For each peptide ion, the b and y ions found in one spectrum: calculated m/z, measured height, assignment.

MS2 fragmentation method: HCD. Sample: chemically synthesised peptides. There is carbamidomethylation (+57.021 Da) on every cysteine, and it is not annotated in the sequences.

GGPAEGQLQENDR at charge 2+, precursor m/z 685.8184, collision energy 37
115.050,4 = b2
175.119,278 = y1
212.103,412 = b3
283.140,122 = b4
290.146,45 = y2
404.189,137 = y3
412.183,55 = b5
469.204,10 = b6
533.231,167 = y4
597.263,16 = b7
628.797,56 = y11^2
661.290,234 = y5
710.347,11 = b8
774.374,334 = y6
902.433,134 = y7
959.454,999 = y8
1088.497,483 = y9
1159.534,251 = y10

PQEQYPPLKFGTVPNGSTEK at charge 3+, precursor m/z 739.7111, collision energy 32
147.113,113 = y1
226.119,465 = b2
276.155,46 = y2
355.161,261 = b3
366.680,69 = y7^2
377.203,74 = y3
464.235,35 = y4
483.220,247 = b4
521.257,77 = y5
614.822,37 = b10^2
632.830,110 = y12^2
635.299,62 = y6
646.283,521 = b5
693.856,12 = b12^2
732.352,999 = y7
737.899,81 = y14^2
743.336,89 = b6
786.425,773 = y15^2
831.421,117 = y8
867.957,78 = y16^2
931.986,38 = y17^2
932.468,125 = y9
953.473,212 = b8
971.489,39 = b18^2
989.490,340 = y10
996.507,171 = y18^2
1060.537,70 = y19^2
1081.568,21 = b9
1136.558,370 = y11
1264.653,85 = y12
1377.737,24 = y13
1474.790,48 = y14
1571.843,38 = y15

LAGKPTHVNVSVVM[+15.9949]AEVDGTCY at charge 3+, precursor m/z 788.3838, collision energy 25
182.081,168 = y1
342.112,931 = y2
443.159,61 = y3
459.761,102 = b9^2
509.296,56 = b10^2
552.812,115 = b11^2
602.346,222 = b12^2
615.208,168 = y5
651.880,250 = b13^2
725.398,605 = b14^2
760.916,399 = b15^2
825.438,999 = b16^2
874.972,442 = b17^2
932.485,339 = b18^2
960.996,153 = b19^2
1011.520,318 = b20^2
1017.584,118 = b10
1091.535,85 = b21^2
1203.684,125 = b12
1302.753,91 = b13

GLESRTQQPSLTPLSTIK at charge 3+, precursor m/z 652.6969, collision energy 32
147.113,279 = y1
171.113,596 = b2
260.197,111 = y2
300.155,97 = b3
329.710,181 = y6^2
361.245,105 = y3
380.234,62 = y7^2
386.701,86 = b7^2
448.277,125 = y4
450.730,237 = b8^2
499.257,66 = b9^2
528.819,384 = y10^2
543.289,155 = b5
644.336,159 = b6
649.839,67 = b12^2
658.413,999 = y6
759.461,541 = y7
772.395,489 = b7
828.968,253 = y15^2
872.545,217 = y8
893.489,653 = y16^2
900.453,827 = b8
959.577,250 = y9
1056.630,768 = y10
1084.538,62 = b10

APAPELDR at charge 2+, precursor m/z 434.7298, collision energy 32
169.097,517 = b2
175.119,137 = y1
240.134,99 = b3
290.146,12 = y2
315.166,540 = y5^2
350.685,31 = y6^2
399.211,110 = y7^2
403.230,115 = y3
532.273,122 = y4
629.325,999 = y5
700.362,459 = y6
797.415,84 = y7

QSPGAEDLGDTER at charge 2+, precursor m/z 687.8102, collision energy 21
175.119,7 = y1
216.098,86 = b2
304.162,5 = y2
313.151,2 = b3
370.172,2 = b4
405.209,22 = y3
441.209,9 = b5
503.228,2 = y9^2
520.236,12 = y4
570.252,6 = b6
577.258,80 = y5
580.265,999 = y11^2
623.781,28 = y12^2
685.279,5 = b7
690.342,38 = y6
798.363,4 = b8
805.369,54 = y7
855.384,1 = b9
934.411,50 = y8
970.411,3 = b10
1005.448,8 = y9
1062.470,11 = y10
1159.523,102 = y11
1246.555,2 = y12

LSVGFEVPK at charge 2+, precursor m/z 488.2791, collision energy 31
147.113,277 = y1
201.123,646 = b2
244.166,817 = y2
310.176,39 = y5^2
343.234,133 = y3
388.221,142 = y7^2
431.737,41 = y8^2
472.277,80 = y4
504.282,78 = b5
619.345,179 = y5
676.366,999 = y6
775.435,750 = y7
862.467,896 = y8

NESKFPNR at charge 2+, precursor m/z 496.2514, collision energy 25
175.119,141 = y1
244.093,526 = b2
331.125,169 = b3
331.193,60 = y5^2
374.709,461 = y6^2
386.215,636 = y3
439.230,182 = y7^2
459.220,93 = b4
533.283,949 = y4
606.288,173 = b5
661.378,329 = y5
748.410,999 = y6

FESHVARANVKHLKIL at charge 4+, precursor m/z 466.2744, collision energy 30
132.102,369 = y1
187.144,92 = y3^2
245.186,181 = y2
277.118,320 = b2
312.216,231 = y5^2
373.281,90 = y3
454.630,43 = y12^3
486.365,86 = y4
500.316,237 = y13^3
501.209,26 = b4
506.752,146 = b9^2
529.326,999 = y14^3
539.971,141 = b14^3
556.286,84 = b10^2
572.341,516 = y15^3
577.665,178 = b15^3
620.333,85 = b11^2
623.424,144 = y5
631.906,66 = y11^2
681.441,248 = y12^2
745.405,92 = b13^2
1012.496,31 = b9

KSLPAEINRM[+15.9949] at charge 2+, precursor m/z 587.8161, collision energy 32
166.053,25 = y1
216.134,76 = b2
329.218,198 = b3
423.711,254 = y7^2
436.197,35 = y3
480.253,79 = y8^2
505.293,23 = b9^2
549.281,71 = y4
626.351,10 = b6
678.324,81 = y5
749.361,132 = y6
846.414,999 = y7
853.478,9 = b8
959.498,95 = y8
1046.530,207 = y9

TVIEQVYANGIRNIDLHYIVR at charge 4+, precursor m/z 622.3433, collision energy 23
175.119,7 = y1
201.123,354 = b2
314.207,77 = b3
344.200,10 = y5^2
387.271,5 = y3
400.742,91 = y6^2
443.250,35 = b4
471.277,5 = y11^3
514.798,4 = y8^2
528.299,7 = y13^3
550.335,22 = y4
551.978,25 = y14^3
571.309,16 = b5
606.332,143 = y15^3
639.355,148 = y16^3
649.870,6 = y10^2
670.377,20 = b6
672.867,5 = b12^2
682.041,204 = y17^3
725.055,335 = y18^3
734.923,8 = y12^2
762.750,999 = y19^3
791.944,12 = y13^2
795.773,9 = y20^3
827.463,31 = y14^2
833.440,5 = b7
843.944,8 = b15^2
908.995,63 = y15^2
958.529,38 = y16^2
1022.558,30 = y17^2
1087.079,7 = y18^2

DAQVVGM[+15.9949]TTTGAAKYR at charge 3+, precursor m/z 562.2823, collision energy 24
175.119,4 = y1
187.071,107 = b2
315.130,288 = b3
333.190,3 = y6^2
338.182,10 = y2
383.714,4 = y7^2
414.198,205 = b4
434.238,11 = y8^2
466.277,4 = y3
484.762,31 = y9^2
513.267,71 = b5
537.314,12 = y4
558.279,59 = y10^2
586.790,724 = y11^2
636.324,999 = y12^2
665.373,35 = y6
685.858,652 = y13^2
749.888,140 = y14^2
766.421,26 = y7
867.468,15 = y8
968.516,18 = y9
1172.573,4 = y11

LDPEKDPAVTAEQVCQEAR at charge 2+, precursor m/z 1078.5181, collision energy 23
175.119,77 = y1
246.156,75 = y2
455.214,81 = b4
583.309,115 = b5
663.288,134 = y5
681.328,72 = y12^2
698.336,778 = b6
851.415,140 = y15^2
890.415,100 = y7
891.422,79 = b16^2
955.944,75 = b17^2
964.463,999 = y17^2
1019.457,62 = y8
1090.495,99 = y9
1191.542,304 = y10
1361.648,61 = y12
1458.701,548 = y13
1573.728,158 = y14

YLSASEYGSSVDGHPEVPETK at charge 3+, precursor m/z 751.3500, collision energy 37
147.113,155 = y1
248.160,517 = y2
277.155,357 = b2
364.187,95 = b3
377.203,42 = y3
435.224,16 = b4
474.256,999 = y4
554.767,19 = y10^2
573.324,140 = y5
647.817,25 = y12^2
691.333,25 = y13^2
702.367,36 = y6
719.844,86 = y14^2
799.420,586 = y7
865.897,11 = y16^2
909.413,48 = y17^2
936.479,27 = y8
938.423,26 = b18^2
993.500,83 = y9
1108.527,79 = y10
1207.595,43 = y11
1294.627,50 = y12
1316.564,20 = b13
1381.659,36 = y13
1438.681,91 = y14
1601.744,29 = y15